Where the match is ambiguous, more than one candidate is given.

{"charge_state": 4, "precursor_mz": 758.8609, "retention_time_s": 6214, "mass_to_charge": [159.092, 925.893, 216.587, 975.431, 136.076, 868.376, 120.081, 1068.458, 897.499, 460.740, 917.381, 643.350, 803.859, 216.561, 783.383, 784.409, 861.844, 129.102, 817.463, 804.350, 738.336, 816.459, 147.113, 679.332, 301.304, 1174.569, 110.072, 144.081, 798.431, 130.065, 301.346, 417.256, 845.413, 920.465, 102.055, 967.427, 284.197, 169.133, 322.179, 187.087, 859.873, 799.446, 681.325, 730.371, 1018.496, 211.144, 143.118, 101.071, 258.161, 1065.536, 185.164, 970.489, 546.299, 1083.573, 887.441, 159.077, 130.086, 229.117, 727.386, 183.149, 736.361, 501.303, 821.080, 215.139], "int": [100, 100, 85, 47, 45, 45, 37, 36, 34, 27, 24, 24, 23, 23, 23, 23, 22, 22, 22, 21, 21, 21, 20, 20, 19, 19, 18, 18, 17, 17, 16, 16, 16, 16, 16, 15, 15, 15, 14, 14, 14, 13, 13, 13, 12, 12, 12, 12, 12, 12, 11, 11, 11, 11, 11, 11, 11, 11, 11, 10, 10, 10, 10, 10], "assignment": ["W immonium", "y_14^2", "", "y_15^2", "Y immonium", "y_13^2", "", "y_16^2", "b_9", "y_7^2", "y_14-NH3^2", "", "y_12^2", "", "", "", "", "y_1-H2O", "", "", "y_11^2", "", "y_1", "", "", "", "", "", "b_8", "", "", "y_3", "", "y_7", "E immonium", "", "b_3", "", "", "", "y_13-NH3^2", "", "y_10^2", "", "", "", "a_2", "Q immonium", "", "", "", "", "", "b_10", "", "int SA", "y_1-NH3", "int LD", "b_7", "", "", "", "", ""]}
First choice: IGILDQSAVWVDEMNYYDMRTDRNK (0.99)
Mods: none | Monoisotopic mass: 3031.4168 Da | Precursor error: -0.8 ppm | Backbone bonds with an ion: 13 of 24 | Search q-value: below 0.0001 | Order taken from the database: I1-I3, L4-S7, Y16-D18, M19-D22, R23-N24

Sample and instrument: The sample under study is from Mus musculus. Experimental condition: strain: C57BL/10J; extract: SDS lysate, MED FASP LysC and trypsin digest. Protease for the digest: trypsin. These are HCD spectra acquired on Q Exactive HF.